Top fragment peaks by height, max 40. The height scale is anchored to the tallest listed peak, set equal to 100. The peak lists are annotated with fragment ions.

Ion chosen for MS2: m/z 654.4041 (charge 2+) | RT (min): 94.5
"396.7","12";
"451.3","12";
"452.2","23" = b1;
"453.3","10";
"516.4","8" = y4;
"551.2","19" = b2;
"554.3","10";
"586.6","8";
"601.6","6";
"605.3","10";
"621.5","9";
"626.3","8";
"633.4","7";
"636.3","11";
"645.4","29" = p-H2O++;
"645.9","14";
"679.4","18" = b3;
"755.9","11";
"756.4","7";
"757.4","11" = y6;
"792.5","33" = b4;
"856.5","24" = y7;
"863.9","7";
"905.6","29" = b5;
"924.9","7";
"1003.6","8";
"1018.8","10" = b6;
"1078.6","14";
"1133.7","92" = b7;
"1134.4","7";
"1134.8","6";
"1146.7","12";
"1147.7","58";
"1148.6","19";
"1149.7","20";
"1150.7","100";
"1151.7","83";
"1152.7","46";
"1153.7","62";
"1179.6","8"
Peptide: (+304.21)-FVQILLDR, probability 0.99
Elemental formula: C55[13C]7H103N13[15N]2O15
Error: +0.2 ppm
Share of listed intensity explained: 33%
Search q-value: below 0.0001
Protein match: asparagine synthase (glutamine-hydrolyzing) (KY5_0589c, A0A291Q285)
Precursor neutral mass: 1306.794 Da
Order not shown by the fragments: none

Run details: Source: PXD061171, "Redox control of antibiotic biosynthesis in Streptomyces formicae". In terms of species, the sample is from Streptomyces formicae. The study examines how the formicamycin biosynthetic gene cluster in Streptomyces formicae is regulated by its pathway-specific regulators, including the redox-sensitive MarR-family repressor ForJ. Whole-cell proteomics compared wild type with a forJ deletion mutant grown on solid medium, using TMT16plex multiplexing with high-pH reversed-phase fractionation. Sample conditions: material: whole-cell biomass; medium: SFM agar; time: 5 days growth. Proteolysis: trypsin. Precursors were fragmented using CID; instrument: Orbitrap Eclipse. Expect fragment mass errors of up to 0.5 m/z.